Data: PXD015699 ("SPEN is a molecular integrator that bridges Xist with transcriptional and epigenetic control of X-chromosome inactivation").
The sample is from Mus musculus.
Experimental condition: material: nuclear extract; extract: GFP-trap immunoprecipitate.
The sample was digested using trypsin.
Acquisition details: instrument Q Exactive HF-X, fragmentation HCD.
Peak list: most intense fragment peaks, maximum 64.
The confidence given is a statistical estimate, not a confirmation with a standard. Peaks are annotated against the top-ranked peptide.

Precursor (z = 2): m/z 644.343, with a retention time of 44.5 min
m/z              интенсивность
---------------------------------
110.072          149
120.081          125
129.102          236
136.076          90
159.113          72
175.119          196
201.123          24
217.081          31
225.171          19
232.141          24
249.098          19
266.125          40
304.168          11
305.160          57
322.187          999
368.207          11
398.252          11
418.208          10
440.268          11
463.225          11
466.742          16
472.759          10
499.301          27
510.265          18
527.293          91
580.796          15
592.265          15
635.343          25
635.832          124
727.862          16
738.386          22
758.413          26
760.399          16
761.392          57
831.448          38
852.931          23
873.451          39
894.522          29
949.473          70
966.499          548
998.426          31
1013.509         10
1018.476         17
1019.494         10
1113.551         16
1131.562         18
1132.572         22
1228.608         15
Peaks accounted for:
175.119 → y1 +R
322.187 → y2 +F
761.392 → y6
1131.562 → y9 +LQE
398.252 → b3 +RLQ
527.293 → b4 +E
738.386 → b6 +PN
966.499 → b8 +LD
1113.551 → b9 +F
305.160 → y2-NH3
510.265 → b4-NH3
304.168 → b5-NH3++
949.473 → b8-NH3
499.301 → a4
635.343 → p-H2O++
635.832 → p-NH3++
120.081 → Imm-F
1132.572 → y9 isotope
Call: RLQEPNLDFR (prob. 0.99)
Modified residues: none | Elemental formula: C56H90N18O17 | Intensity explained: 69% | Bond coverage: 6 of 9 | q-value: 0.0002 | Protein: MKIAA0225 protein (Nup205, Q6ZQG1) | Protein's organism: Mus musculus | Order taken from the database: L2-Q3, P5-N6, L7-D8